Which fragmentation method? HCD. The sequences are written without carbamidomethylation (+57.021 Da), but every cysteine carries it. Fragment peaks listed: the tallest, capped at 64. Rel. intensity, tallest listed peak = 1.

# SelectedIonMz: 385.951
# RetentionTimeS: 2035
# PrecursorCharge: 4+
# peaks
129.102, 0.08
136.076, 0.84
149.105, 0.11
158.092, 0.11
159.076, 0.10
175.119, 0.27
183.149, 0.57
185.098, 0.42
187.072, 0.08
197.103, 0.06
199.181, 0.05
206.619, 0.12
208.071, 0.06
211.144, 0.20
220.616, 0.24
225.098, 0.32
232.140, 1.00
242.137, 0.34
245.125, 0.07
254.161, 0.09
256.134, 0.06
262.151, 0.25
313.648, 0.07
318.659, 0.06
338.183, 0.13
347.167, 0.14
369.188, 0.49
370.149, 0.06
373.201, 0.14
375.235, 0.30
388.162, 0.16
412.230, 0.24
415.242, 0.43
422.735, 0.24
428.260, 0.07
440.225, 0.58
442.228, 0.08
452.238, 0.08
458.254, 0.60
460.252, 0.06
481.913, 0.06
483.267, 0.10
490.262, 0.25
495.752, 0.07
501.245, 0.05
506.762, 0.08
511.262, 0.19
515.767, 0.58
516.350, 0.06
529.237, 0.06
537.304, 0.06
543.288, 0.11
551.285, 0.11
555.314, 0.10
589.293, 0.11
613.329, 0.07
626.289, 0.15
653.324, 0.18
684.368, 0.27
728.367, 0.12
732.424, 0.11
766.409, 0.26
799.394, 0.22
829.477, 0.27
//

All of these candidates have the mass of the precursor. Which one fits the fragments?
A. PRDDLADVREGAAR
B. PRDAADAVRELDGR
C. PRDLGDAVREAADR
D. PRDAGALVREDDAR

Answer B: PRDAADAVRELDGR.

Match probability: 0.99
Fragment annotation: 232.14 y2, 458.25 y8++, 440.23 b4, 515.77 y9++, 369.19 b3, 185.10 b3++, 175.12 y1, 422.74 y7++, 412.23 a4, 220.62 b4++, 511.26 b5, 626.29 b6, 373.20 y6++, 347.17 y3, 728.37 y6-NH3, 551.29 y10++, 589.29 y5, 158.09 y1-NH3, 483.27 a5, 159.08 internal DA-CO, 254.16 b2, 506.76 y9-H2O++, 187.07 internal DA, 313.65 b6++, 256.13 b5++, 460.25 y4, 481.91 y13+++